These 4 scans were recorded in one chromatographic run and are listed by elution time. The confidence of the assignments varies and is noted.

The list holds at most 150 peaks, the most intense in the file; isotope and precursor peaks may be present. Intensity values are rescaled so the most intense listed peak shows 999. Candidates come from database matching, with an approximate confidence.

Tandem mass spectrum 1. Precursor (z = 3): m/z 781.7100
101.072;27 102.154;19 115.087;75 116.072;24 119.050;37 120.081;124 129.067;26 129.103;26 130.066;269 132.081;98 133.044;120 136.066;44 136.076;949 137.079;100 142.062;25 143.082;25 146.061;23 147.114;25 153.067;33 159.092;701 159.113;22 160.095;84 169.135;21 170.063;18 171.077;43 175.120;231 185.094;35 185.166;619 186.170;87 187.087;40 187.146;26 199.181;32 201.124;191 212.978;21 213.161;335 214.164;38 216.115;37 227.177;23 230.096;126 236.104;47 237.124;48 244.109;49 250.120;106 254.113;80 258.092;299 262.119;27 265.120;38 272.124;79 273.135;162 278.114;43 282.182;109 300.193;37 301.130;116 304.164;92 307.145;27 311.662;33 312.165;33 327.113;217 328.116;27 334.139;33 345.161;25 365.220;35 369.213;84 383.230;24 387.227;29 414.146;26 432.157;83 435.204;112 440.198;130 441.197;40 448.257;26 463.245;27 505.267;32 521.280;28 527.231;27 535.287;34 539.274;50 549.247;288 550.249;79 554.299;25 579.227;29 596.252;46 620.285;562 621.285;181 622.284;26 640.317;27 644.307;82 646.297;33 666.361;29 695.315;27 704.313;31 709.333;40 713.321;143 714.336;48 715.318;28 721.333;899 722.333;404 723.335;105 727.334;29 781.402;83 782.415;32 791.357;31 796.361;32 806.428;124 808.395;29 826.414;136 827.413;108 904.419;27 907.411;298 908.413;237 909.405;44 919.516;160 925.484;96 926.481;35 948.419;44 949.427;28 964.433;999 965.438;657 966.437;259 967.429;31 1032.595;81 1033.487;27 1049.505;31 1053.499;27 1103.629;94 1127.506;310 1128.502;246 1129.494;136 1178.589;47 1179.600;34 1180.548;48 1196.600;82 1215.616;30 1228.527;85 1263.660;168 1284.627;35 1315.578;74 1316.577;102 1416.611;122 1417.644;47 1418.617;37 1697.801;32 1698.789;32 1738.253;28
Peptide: (ac)-NQSLRTSAKSTYGWTANMER
ID confidence: confident, 99%
Share of listed intensity explained: 53% | Source protein: Putative heat shock protein HSP 90-alpha A4 (HSP90AA4P, Q58FG1) | Taxon: Homo sapiens | Precursor neutral mass: 2342.108 Da
Ion assignments:
imm. Q: 101.072
a1: 129.067
imm. Y: 136.076
imm. Y 13C: 137.079
imm. W: 159.092
imm. W 13C: 160.095
y1: 175.120
internal SL: 201.124
internal GW-28: 216.115
internal TY-28: 237.124
internal GW: 244.109
internal TY: 265.120
y2: 304.164
y3: 435.204
y4: 549.247
y4 13C: 550.249
y5: 620.285
y5 13C: 621.285
y5 13C2: 622.284
y6-17: 704.313
y6: 721.333
y6 13C: 722.333
y6 13C2: 723.335
y7: 907.411
y7 13C: 908.413
y8: 964.433
y8 13C: 965.438
y8 13C2: 966.437
y9: 1127.506
y9 13C: 1128.502
y11: 1315.578
y11 13C: 1316.577

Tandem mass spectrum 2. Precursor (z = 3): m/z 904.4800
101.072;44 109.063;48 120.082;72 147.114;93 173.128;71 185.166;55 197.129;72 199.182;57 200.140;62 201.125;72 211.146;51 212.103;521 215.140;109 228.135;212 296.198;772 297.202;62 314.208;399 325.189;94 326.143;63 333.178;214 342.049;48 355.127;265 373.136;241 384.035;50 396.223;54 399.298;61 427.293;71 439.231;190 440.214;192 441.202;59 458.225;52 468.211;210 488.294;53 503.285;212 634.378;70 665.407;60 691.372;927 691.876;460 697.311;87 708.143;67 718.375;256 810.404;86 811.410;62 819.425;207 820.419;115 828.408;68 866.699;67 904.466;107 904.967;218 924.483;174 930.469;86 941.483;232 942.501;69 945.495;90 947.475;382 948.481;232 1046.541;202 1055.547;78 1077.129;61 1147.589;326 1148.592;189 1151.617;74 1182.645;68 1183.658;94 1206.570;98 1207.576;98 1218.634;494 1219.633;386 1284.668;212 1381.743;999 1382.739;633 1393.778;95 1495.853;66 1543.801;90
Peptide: EENIQTLLINPN(deam)IATVQTSQGLADK
ID confidence: likely, 75%
Other candidates: EENIQTLLIN(deam)PNIATVQTSQGLADK (unlikely, 20%)
The doubt is over which residue is modified.
Source protein: Multifunctional protein CAD (CAD, P27708) | Taxon: Homo sapiens | Precursor neutral mass: 2710.418 Da
Ion assignments (top candidate):
imm. Q: 101.072
y1: 147.114
internal INP: 325.189
y3: 333.178
b3-18: 355.127
b3: 373.136
internal INPN(deam): 440.214
b4-18: 468.211
y5: 503.285
b6-18: 697.311
y7: 718.375
b7-18: 810.404
b7-18 13C: 811.410
y8: 819.425
b7: 828.408
b8-17: 924.483
y9-17: 930.469
b8: 941.483
y18^2+: 942.501
y9: 947.475
y9 13C: 948.481
y10: 1046.541
y11: 1147.589
y11 13C: 1148.592
b10-17: 1151.617
y12: 1218.634
y12 13C: 1219.633
y15: 1543.801

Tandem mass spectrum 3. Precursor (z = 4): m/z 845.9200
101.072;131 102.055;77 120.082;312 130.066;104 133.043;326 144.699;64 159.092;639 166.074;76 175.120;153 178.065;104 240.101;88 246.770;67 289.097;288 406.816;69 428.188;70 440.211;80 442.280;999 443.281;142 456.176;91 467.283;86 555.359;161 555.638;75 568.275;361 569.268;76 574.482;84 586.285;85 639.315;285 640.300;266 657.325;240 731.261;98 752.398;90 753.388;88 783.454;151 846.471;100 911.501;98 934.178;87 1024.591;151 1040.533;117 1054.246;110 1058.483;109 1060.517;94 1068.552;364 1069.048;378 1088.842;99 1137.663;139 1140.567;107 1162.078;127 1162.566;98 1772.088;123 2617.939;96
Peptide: ETGANLAIC(cam)QWGFDDEAN(deam)HLLLQNNLPAVR
ID confidence: possible, 55%
Other candidates: ETGANLAIC(cam)QWGFDDEANHLLLQNNLPAVR at M+1 (unlikely, 35%)
A deamidated peptide is hard to tell from a heavier isotope of the unmodified one.
Source protein: T-complex protein 1 subunit epsilon (CCT5, P48643) | Taxon: Homo sapiens | Precursor neutral mass: 3379.651 Da
Ion assignments (top candidate):
imm. Q: 101.072
a1: 102.055
imm. F: 120.082
imm. C(cam): 133.043
imm. W: 159.092
y1: 175.120
internal C(cam)Q: 289.097
y4: 442.280
y4 13C: 443.281
b5-17: 456.176
y5: 555.359
b6-18: 568.275
b6-17: 569.268
b6: 586.285
b7-18: 639.315
b7-17: 640.300
b7: 657.325
b8-18: 752.398
b8-17: 753.388
y7: 783.454
y8: 911.501
y9: 1024.591
y18^2+: 1040.533
b10: 1058.483
y19-17^2+: 1060.517
y10: 1137.663
y20^2+: 1162.078

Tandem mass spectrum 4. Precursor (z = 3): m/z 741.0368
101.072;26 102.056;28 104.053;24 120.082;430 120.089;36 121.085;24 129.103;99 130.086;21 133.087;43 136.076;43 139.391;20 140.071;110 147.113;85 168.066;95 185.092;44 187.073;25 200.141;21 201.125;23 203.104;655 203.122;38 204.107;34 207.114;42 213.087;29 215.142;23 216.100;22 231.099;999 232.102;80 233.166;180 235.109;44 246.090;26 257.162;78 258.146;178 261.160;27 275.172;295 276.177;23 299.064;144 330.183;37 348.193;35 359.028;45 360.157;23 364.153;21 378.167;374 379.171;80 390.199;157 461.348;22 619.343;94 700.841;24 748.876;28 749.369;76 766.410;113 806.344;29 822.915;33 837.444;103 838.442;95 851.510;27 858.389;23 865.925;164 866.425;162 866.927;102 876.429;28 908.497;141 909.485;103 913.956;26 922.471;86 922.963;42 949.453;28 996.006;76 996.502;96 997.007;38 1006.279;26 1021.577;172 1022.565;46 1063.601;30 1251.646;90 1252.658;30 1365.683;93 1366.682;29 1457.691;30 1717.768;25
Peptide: TEFLSFMNTELAAFTKN(deam)QK
ID confidence: confident, 99%
Share of listed intensity explained: 80% | Source protein: Protein S100-A11 (S100A11, P31949) | Taxon: Homo sapiens | Precursor neutral mass: 2220.089 Da
Ion assignments:
imm. Q: 101.072
imm. E: 102.056
imm. M: 104.053
imm. F: 120.082
imm. F 13C: 121.085
y1-18: 129.103
y1-17: 130.086
y1: 147.113
internal LS: 201.125
a2: 203.104
a2 13C: 204.107
internal SF-28: 207.114
b2-18: 213.087
internal NT: 216.100
b2: 231.099
b2 13C: 232.102
internal FL-28: 233.166
internal SF: 235.109
internal MN: 246.090
y2-18: 257.162
y2-17: 258.146
internal FL: 261.160
y2: 275.172
y2 13C: 276.177
internal FLS-18: 330.183
internal FLS: 348.193
b3-18: 360.157
b3: 378.167
b3 13C: 379.171
y3: 390.199
y5: 619.343
y13^2+: 748.876
y6: 766.410
y7: 837.444
y7 13C: 838.442
y15^2+: 865.925
y15^2+ 13C: 866.425
y15^2+ 13C2: 866.927
y8: 908.497
y16-17^2+: 913.956
y16^2+: 922.471
y17^2+: 996.006
y17^2+ 13C: 996.502
y17^2+ 13C2: 997.007
y9: 1021.577
y11: 1251.646
y11 13C: 1252.658

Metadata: Derived from Homo sapiens. Recorded for this sample: strain: HMEC; material: cell line. For digestion, trypsin was used. Tandem mass spectra were obtained by HCD.